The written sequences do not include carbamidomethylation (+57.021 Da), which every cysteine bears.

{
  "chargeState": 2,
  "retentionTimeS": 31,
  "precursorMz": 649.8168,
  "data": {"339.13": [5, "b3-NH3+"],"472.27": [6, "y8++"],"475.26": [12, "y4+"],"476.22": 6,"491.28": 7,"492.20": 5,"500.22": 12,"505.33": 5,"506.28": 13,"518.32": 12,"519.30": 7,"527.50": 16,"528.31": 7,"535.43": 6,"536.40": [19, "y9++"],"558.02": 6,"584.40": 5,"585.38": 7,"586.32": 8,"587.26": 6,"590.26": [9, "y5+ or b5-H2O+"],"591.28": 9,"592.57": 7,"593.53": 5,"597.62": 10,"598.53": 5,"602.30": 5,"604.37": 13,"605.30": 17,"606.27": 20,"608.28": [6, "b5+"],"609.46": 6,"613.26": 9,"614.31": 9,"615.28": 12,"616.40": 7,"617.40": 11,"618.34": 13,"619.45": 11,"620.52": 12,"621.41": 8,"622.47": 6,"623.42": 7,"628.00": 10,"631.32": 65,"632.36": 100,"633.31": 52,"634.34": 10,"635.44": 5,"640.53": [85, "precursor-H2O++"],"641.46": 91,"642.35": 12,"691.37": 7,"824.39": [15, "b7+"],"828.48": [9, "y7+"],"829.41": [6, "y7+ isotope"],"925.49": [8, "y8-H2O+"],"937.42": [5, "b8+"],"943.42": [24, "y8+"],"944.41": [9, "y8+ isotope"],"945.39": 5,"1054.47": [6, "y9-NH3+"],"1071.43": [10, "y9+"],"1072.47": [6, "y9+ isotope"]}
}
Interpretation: NIQDHTDLTNK
Confidence in the match: very high, 99%
Precursor mass error: -5.5 ppm
Backbone bonds with an ion: 6 of 10
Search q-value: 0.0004

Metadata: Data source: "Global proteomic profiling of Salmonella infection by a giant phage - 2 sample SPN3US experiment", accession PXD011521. Proteolysis: trypsin. Instrument: LTQ Orbitrap Velos. Fragments were measured at unit resolution, so match them within 0.5 m/z.